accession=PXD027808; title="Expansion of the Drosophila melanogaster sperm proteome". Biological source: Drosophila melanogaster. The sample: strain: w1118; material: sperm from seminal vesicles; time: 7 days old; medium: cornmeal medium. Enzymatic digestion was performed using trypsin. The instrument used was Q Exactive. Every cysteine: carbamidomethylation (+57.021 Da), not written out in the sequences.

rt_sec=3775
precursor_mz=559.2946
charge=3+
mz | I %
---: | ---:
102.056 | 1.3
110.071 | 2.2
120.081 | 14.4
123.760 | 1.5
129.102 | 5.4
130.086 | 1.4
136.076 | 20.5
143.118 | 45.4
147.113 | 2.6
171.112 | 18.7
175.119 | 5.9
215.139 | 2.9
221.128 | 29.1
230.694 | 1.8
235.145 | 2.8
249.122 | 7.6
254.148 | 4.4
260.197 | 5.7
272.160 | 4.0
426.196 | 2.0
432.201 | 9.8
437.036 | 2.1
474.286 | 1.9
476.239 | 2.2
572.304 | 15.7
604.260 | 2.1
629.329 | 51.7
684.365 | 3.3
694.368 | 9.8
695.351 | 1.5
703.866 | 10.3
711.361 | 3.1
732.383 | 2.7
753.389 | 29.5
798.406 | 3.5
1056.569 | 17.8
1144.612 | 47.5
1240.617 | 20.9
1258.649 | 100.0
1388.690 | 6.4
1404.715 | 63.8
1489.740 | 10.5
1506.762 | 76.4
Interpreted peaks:
175.119 → y1 +R
432.201 → y3 +PC
1056.569 → y9
572.304 → y10^2 +S
629.329 → y11^2 +N
1404.715 → y12 +F
753.389 → y13^2 +T
171.112 → b2 +GI
272.160 → b3 +T
684.365 → y5-17
798.406 → y6-17
1240.617 → y11-17
254.148 → b3-18
143.118 → a2
215.139 → int(IT)
221.128 → int(TF-28)
249.122 → int(TF)
120.081 → F immonium
Sequence: GITFNSGALNLRPCR
Confidence: almost certain
Elemental formula: C71H118N24O21S
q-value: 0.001
Protein match: Cytosol aminopeptidase (S-Lap7, Q500X4)
Position in protein: 287-301
Protein's organism: Drosophila melanogaster
Residues the ladder does not order: G1-I2, G7-R12, P13-C14